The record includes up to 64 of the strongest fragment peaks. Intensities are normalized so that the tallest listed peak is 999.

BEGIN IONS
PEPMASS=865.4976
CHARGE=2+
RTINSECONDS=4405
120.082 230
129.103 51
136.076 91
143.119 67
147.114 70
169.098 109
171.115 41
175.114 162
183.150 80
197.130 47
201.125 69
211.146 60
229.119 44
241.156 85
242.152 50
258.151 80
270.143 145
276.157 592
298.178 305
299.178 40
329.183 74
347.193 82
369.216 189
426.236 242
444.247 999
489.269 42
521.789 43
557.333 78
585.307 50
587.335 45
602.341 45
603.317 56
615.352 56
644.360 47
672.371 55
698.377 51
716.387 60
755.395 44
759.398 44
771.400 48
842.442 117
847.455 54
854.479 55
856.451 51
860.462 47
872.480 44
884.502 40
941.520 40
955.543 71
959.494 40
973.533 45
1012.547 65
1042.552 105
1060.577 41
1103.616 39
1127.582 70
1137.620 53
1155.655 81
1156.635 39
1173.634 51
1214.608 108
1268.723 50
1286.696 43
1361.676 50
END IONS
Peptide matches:
- TPIGSFLGSLSLLPATK(fo): 0.90
Theoretical neutral mass: 1728.9662 Da; Share of listed intensity explained: 63%; Cleavages seen: 10 of 16; Protein: Acetyl-CoA acetyltransferase, mitochondrial (ACAT1, P24752); Species: Homo sapiens; Neutral mass: 1728.981 Da
Peak assignments: 120.082 (F immonium), 169.098 (PA internal), 171.115 (a2), 183.150 (PI-CO internal), 201.125 (SL internal), 211.146 (PI internal), 258.151 (y2-H2O), 276.157 (y2), 329.183 (y3-H2O), 347.193 (y3), 369.216 (b4), 426.236 (y4-H2O), 444.247 (y4), 557.333 (y5), 585.307 (b6-H2O), 603.317 (b6), 615.352 (PIGSFL internal), 672.371 (y13-H2O(2+)), 698.377 (b7-H2O), 716.387 (b7), 842.442 (b9-H2O), 860.462 (b9), 955.543 (b10-H2O), 973.533 (b10), 1042.552 (b11-H2O), 1060.577 (b11), 1155.655 (b12-H2O), 1173.634 (b12), 1268.723 (b13-H2O)

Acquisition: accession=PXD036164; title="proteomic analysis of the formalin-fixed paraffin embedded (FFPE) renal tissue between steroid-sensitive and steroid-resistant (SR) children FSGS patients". This sample is of Homo sapiens origin. Recorded for this sample: material: kidney biopsy, formalin-fixed paraffin-embedded; clinical group: focal segmental glomerulosclerosis (children). Enzyme used for proteolysis: trypsin. The instrument was Q Exactive HF, and the fragmentation method was HCD.